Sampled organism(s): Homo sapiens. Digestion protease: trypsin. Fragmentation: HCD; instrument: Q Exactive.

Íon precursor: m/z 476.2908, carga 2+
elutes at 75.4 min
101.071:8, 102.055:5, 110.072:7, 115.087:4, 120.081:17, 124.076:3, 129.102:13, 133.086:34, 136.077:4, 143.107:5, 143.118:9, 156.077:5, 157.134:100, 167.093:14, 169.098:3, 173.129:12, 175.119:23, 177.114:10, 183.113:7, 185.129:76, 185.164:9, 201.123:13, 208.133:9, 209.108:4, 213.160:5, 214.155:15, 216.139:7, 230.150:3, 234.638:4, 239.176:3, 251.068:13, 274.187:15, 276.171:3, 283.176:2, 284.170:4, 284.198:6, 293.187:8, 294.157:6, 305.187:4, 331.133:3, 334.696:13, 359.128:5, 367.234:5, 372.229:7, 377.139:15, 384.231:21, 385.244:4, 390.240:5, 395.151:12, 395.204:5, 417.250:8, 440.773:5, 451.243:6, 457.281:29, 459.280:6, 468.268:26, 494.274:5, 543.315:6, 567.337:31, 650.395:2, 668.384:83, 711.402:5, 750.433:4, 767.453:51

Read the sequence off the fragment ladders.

For precursor m/z 476.2908 and charge 2+: neutral mass 950.567 Da.

y ladder as read from the C-terminus, with water plus a proton (19.018) as the base:
y1 175.119: +156.101 = R
y2 274.187: +99.068 = V
y3 468.268: +194.081 = H(+57.02)
y4 567.337: +99.069 = V
y5 668.384: +101.047 = T
y6 767.453: +99.069 = V
MH+ exceeds the last y ion by 184.12, corresponding to maybe A + L/I; order not shown

b series, read from the N-terminus, beginning at a proton (1.007):
b2 185.129: +184.122 = maybe A + L/I; order not shown
b3 284.198: +99.069 = V
b4 385.244: +101.046 = T

Together the steps give <gap 184.122>VTVH[Carbamidomethyl]VR, with each open stretch written as its mass.

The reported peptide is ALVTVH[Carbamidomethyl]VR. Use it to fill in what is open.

184.122 Da is AL, whose residues add up to 184.121.
Its calculated mass is 950.566 Da, and the precursor gives 950.567.

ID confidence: probable
Marked peaks: 157.134 -> a2 | 668.384 -> y5 | 185.129 -> b2 | 767.453 -> y6 | 567.337 -> y4 | 468.268 -> y3 | 175.119 -> y1 | 384.231 -> y6²⁺ | 274.187 -> y2 | 201.123 -> VT internal | 334.696 -> y5²⁺ | 173.129 -> VT-CO internal | 185.164 -> LV-CO internal | 183.113 -> VT-H2O internal | 110.072 -> immonium H | 294.157 -> VH[Carbamidomethyl] internal | 284.198 -> b3 | 451.243 -> y3-NH3 | 395.204 -> TVH[Carbamidomethyl] internal | 440.773 -> y7²⁺ | 367.234 -> b4-H2O | 213.160 -> LV internal | 494.274 -> VTVH[Carbamidomethyl] internal | 385.244 -> b4 | 750.433 -> y6-NH3 | 284.170 -> y4²⁺